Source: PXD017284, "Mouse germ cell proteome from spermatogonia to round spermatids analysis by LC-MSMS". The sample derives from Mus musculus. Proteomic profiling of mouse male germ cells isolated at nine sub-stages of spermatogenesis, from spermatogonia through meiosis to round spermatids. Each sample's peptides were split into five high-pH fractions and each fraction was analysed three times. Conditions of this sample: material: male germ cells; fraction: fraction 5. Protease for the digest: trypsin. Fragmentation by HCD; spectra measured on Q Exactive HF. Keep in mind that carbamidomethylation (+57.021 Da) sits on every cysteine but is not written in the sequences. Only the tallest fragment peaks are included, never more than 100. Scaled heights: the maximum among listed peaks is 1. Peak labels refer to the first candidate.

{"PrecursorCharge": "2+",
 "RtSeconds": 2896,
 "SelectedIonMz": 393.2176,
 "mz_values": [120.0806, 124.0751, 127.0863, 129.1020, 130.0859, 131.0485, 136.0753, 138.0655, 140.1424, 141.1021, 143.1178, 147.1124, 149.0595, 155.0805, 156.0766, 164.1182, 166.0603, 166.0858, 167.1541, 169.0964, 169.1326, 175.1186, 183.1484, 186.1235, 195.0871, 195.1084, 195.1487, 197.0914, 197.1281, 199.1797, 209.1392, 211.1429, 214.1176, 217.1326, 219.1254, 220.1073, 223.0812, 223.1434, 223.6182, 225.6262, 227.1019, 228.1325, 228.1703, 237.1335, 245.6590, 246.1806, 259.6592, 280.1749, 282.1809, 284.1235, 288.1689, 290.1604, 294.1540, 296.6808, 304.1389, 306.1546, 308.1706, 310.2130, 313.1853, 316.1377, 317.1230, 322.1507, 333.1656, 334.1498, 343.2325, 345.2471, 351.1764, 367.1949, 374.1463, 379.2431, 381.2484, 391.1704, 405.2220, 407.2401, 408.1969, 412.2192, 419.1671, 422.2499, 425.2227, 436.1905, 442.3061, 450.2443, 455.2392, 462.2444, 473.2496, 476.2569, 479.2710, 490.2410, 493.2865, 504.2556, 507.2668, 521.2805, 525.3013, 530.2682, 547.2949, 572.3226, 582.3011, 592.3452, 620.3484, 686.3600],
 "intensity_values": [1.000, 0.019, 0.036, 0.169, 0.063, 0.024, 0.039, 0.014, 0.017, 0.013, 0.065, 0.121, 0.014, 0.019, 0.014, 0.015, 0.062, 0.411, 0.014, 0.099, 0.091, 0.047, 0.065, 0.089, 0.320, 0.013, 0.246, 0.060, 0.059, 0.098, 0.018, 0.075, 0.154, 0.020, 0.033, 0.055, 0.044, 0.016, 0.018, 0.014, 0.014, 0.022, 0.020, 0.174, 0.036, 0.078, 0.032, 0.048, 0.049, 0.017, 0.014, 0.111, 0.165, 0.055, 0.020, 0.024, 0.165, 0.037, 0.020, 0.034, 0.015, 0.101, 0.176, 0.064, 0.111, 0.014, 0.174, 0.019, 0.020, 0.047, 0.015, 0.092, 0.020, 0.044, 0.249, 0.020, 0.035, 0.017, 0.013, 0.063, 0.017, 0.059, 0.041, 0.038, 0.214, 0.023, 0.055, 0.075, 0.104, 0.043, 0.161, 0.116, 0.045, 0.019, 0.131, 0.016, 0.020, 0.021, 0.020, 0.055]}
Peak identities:
- 166.0858: y1
- 473.2496: y4
- 572.3226: y5
- 686.3600: y6
- 214.1176: b2
- 313.1853: b3
- 450.2443: b4
- 225.6262: b4(2+)
- 507.2668: b5
- 620.3484: b6
- 455.2392: y4-18
- 197.0914: b2-17
- 490.2410: b5-17
- 186.1235: a2
- 422.2499: a4
- 479.2710: a5
- 294.1540: VHG internal
- 308.1706: HGI internal
- 351.1764: NVH internal
- 407.2401: VHGI internal
- 408.1969: NVHG internal
- 120.0806: Imm-F
Call: VNVHGIF
Estimated probability: 0.99
Modifications: none
Calculated monoisotopic mass: 784.4232 Da
Precursor mass error: -3.2 ppm
Intensity explained: 44%
Backbone bonds with an ion: 6 of 6
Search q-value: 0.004
From protein: Heat shock 70 kDa protein 4 (Hspa4, Q61316)
Neutral mass: 784.421 Da